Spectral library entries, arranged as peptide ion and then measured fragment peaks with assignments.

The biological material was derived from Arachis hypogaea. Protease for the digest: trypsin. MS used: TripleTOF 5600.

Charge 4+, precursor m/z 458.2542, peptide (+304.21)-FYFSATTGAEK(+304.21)
(136.079,100) Y immonium
(452.281,93) b1
(110.074,90)
(201.182,72)
(451.326,70) y1
(615.333,49) b2
(219.194,46)
(831.422,36) b4-H2O
(587.355,33) a2
(451.301,33)
(452.308,33)
(418.294,32)
(305.204,28)
(203.186,28)
(153.109,28)
(305.220,27)
(580.348,25)
(147.110,23)
(323.218,23)
(424.289,22) a1
(131.084,22)
(159.078,22)
(205.190,22)
(304.225,21)
(376.252,20)
(130.089,19)
(993.514,19)
(965.535,18)
(145.110,18)
(143.103,18)
(139.088,18)
(575.309,18)
(221.202,17)
(141.102,16)
(580.380,16)
(145.101,16)
(546.796,16)
(857.470,16)
(562.344,16) y2-H2O
(380.165,15)
(149.119,15)
(217.095,15)
(903.510,14)
(718.401,14)
(565.354,14)
(762.416,13) b3
(333.187,12)
(615.359,12)
(708.419,12) y4
(462.235,12)
(546.296,10)
(566.366,10)
(809.459,10) y5
(548.374,9)
(817.445,9)
(311.140,9)
(902.490,9)
(425.203,9)
(590.303,9)
(617.371,9)
(850.448,9)
(361.174,9) internal SATT
(513.226,8)
(1314.728,8)
Chance of being right: 0.90